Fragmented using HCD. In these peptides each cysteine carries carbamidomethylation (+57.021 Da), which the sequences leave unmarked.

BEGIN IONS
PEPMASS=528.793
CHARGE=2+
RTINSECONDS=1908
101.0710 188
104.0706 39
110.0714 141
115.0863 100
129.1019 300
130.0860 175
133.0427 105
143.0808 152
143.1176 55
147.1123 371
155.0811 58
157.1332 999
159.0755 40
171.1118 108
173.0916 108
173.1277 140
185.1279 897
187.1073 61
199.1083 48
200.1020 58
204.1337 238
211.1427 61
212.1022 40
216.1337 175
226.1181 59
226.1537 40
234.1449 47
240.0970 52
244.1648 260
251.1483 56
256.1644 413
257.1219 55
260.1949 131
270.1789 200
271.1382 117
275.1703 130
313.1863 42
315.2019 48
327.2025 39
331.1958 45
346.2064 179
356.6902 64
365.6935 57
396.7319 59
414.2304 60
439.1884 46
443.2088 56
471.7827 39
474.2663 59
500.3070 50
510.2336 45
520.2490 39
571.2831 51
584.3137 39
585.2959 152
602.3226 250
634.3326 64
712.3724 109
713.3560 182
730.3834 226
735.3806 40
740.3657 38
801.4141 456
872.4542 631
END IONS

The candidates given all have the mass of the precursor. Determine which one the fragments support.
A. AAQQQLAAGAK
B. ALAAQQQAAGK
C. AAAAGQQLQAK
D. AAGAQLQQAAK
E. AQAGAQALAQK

B
For the b and y ions, the match counts are 5 for A, 13 for B, 3 for C, 4 for D and 5 for E.

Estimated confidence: 99%
Fragment ions: a2 at 157.13; b2 at 185.13; y9 at 872.45; y8 at 801.41; b3 at 256.16; y1 at 147.11; y1-H2O at 129.10; y6 at 602.32; y2 at 204.13; y7 at 730.38; Q immonium at 101.07; y7-NH3 at 713.36; y4 at 346.21; y1-NH3 at 130.09; int AA at 143.08; y6-NH3 at 585.30; y3 at 275.17; int AAQ at 271.14; int AA-CO at 115.09; y2-NH3 at 187.11; y5 at 474.27; int AQ at 200.10; y7++ at 365.69; int QQ at 257.12; b4 at 327.20